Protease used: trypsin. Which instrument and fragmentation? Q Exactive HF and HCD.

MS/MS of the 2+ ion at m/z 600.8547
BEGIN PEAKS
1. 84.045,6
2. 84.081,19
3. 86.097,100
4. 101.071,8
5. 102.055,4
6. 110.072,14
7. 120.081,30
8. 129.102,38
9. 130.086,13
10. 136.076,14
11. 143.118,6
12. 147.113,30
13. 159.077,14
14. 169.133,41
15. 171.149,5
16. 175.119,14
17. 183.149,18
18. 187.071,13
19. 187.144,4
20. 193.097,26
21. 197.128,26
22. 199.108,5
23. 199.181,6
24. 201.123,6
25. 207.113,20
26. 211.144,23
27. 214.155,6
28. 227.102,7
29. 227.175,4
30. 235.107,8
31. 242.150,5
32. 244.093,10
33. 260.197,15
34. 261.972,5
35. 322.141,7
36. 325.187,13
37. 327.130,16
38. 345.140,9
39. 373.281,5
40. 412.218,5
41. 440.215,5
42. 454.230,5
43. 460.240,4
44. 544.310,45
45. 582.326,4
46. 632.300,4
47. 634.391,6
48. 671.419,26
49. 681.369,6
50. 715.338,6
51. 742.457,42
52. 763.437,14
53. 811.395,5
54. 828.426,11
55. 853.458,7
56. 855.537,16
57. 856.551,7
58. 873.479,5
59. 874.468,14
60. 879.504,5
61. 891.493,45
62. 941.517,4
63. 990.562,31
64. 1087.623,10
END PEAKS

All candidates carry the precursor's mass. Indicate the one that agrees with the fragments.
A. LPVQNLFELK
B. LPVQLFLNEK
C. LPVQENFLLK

Best fit: C
Ion matches (b and y): 9 for A, 7 for B and 12 for C.

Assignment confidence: 99%
Annotated peaks:
imm E-H2O 84.045
imm K-NH3 84.081
imm L/I 86.097
imm Q 101.071
imm E 102.055
imm F 120.081
y1-H2O 129.102
y1-NH3 130.086
y1 147.113
internal PV-CO 169.133
a2 183.149
internal PV 197.128
internal LL-CO 199.181
b2 211.144
internal LL 227.175
internal EN 244.093
y2 260.197
internal PVQ 325.187
y3 373.281
internal PVQE 454.230
y9++ 544.310
y5 634.391
internal PVQENF 715.338
y6 763.437
b7-NH3 811.395
b7 828.426
y7-H2O 873.479
y7-NH3 874.468
y7 891.493
b8 941.517
y8 990.562
y9 1087.623